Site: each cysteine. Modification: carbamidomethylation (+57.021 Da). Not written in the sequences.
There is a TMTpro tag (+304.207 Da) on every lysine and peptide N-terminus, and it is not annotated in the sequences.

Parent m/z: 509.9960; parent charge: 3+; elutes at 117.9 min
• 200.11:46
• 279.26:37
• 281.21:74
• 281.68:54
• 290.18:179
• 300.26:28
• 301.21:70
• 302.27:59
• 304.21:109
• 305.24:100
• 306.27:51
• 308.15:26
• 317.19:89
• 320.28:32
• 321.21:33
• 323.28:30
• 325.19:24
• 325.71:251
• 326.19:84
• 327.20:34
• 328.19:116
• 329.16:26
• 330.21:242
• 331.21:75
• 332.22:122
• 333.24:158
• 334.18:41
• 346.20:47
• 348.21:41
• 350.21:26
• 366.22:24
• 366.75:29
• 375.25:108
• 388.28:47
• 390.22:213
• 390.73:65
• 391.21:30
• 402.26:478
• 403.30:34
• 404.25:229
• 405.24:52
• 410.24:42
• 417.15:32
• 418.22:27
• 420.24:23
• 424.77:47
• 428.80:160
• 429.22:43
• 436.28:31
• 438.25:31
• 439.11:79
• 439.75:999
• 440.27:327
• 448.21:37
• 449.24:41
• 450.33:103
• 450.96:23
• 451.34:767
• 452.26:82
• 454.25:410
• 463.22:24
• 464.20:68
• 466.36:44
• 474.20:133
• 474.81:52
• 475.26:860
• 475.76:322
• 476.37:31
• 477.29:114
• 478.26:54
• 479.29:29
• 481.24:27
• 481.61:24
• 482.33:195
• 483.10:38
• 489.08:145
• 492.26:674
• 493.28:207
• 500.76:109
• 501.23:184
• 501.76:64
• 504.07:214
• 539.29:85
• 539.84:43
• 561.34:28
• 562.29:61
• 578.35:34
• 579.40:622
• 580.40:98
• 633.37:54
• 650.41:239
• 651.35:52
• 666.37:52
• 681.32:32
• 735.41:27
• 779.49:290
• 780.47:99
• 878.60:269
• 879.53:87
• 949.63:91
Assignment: LTFLVAQK (confidence 99%)
Modified residues: only the fixed ones | Elemental formula: C60[13C]14H124N12[15N]4O17 | Mass error: -1.3 ppm | Intensity explained: 43% | From protein: Acetyl-CoA carboxylase 1 (ACACA, Q13085) | Neutral mass: 1526.966 Da | Order not shown by the fragments: L1-F3
Labelled peaks: 290.18 (y2++), 325.71 (y3++), 375.25 (y4++), 439.75 (b5++), 451.34 (y1), 452.26 (y1 M+1), 475.26 (b6++), 504.07 (precursor-H2O+++), 539.29 (b7++), 561.34 (y2-H2O), 579.40 (y2), 580.40 (y2 M+1), 633.37 (y3-NH3), 650.41 (y3), 651.35 (y3 M+1), 666.37 (b3), 779.49 (b4), 780.47 (b4 M+1), 878.60 (b5), 879.53 (b5 M+1), 949.63 (b6)

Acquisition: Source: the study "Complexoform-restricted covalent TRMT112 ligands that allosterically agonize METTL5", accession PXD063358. The sample is from Homo sapiens. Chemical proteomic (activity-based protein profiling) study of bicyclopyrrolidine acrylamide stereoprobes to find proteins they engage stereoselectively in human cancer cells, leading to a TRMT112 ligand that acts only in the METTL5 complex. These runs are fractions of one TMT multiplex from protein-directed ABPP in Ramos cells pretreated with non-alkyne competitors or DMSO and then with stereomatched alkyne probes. Sample details: strain: Ramos; material: cells; extract: streptavidin enrichment of probe-labelled proteins (protein-directed ABPP); method: TMT multiplex, MS3, Orbitrap; multiplexed conditions: DMSO or competitors FWG-1A, FWG-1B, FWG-2A, FWG-2B (50 µM, 3 h) followed by alkyne probes FWG-3A, FWG-3B, FWG-4A, FWG-4B (10 µM, 1 h); fraction: 03. The peptides come from proteins digested with trypsin. Ion dissociation was performed by CID. Fragment m/z values are accurate only to about 0.5.